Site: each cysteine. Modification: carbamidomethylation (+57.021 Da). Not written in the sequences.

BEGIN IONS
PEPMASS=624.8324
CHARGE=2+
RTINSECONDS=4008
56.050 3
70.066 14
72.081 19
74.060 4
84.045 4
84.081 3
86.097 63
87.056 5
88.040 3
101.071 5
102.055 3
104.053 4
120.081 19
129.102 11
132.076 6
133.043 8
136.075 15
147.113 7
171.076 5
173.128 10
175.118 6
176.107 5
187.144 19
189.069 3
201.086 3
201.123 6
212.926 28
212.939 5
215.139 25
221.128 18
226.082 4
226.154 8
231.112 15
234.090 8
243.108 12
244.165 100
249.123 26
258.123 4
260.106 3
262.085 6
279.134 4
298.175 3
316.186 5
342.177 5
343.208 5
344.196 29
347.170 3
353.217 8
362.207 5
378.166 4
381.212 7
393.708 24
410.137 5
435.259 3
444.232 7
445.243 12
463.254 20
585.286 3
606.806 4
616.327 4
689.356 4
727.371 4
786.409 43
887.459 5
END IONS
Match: FTITPGSE(+14.02)QVR
Reliability: leaning
Observed mass: 1247.650 Da
Peak annotations:
| m/z | ion |
|---|---|
| 86.097 | imm(L/I) |
| 786.409 | y7 |
| 344.196 | b3-H2O |
| 249.123 | b2 |
| 215.139 | internal TI |
| 393.708 | y7^2 |
| 463.254 | b4 |
| 120.081 | imm(F) |
| 72.081 | imm(V) |
| 187.144 | internal TI-CO |
| 221.128 | a2 |
| 231.112 | b2-H2O |
| 70.066 | imm(P) |
| 445.243 | b4-H2O |
| 444.232 | y8^2 |
| 175.118 | y1 |
| 362.207 | b3 |
| 887.459 | y8 |
| 316.186 | internal TIT |
| 101.071 | imm(Q) |
| 74.060 | imm(T) |
| 689.356 | y6 |
| 84.045 | imm(Q-NH3) |
| 435.259 | a4 |
| 298.175 | internal TIT-H2O |

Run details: Biological source: Cryptococcus neoformans VNI. Recorded for this sample: strain: clinical isolate 2807 (VNI); material: cytoplasmic protein extract of yeast cells; medium: minimal medium. The sample was digested using trypsin. The instrument in this experiment was Q Exactive HF.